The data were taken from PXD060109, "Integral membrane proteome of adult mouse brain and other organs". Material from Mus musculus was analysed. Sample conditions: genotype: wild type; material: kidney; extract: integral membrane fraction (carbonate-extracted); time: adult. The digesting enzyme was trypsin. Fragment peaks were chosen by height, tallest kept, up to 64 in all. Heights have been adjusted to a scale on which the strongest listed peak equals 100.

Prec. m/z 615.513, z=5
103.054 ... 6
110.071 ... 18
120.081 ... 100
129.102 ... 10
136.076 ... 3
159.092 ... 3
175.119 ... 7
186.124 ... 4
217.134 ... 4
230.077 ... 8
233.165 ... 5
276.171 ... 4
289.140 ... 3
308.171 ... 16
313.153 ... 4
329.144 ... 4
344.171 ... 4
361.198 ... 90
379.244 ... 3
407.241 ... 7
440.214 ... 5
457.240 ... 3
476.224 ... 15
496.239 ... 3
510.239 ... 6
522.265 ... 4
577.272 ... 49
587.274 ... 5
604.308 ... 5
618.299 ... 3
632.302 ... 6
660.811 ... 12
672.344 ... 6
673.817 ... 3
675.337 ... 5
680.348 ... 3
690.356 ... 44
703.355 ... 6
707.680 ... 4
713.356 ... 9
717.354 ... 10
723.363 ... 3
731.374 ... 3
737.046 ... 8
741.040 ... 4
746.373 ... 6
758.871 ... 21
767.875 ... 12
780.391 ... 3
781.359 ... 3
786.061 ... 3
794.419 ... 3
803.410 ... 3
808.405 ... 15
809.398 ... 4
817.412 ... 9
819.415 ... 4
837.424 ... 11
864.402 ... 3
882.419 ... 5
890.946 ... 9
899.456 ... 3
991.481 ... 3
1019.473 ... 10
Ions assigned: 175.119 is y1 +R | 361.198 is y2 +W | 476.224 is y3 +D | 577.272 is y4 +T | 289.140 is y4++ | 690.356 is y5 +L | 837.424 is y6 +F | 731.374 is y18+++ | 308.171 is b3 +LGH | 407.241 is b4 +V | 522.265 is b5 +D | 781.359 is b7 +QM | 882.419 is b8 +T | 1019.473 is b9 +H | 510.239 is b9++ | 632.302 is b11++ +PF | 660.811 is b12++ +G | 717.354 is b13++ +L | 767.875 is b14++ +T | 817.412 is b15++ +V | 890.946 is b16++ +F | 675.337 is b18+++ +KD | 713.356 is b19+++ +N | 746.373 is b20+++ +V | 344.171 is y2-NH3 | 672.344 is y5-H2O | 819.415 is y6-H2O | 864.402 is b8-H2O | 758.871 is b14-H2O++ | 808.405 is b15-H2O++ | 379.244 is a4 | 991.481 is a9 | 230.077 is internal DN | 276.171 is internal FK | 329.144 is internal DNV | 457.240 is internal KDNV | 110.071 is Imm-H | 120.081 is Imm-F | 159.092 is Imm-W
Candidates:
1) LGHVDQMTHPFGLTVFKDNVFLTDWR: confident, 99%
Modifications: none
Molecular formula: C142H209N37O38S
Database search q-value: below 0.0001
Protein: Low-density lipoprotein receptor-related protein 2 (Lrp2, A2ARV4)
Location: 906-931
Species: Mus musculus
Precursor neutral mass: 3072.529 Da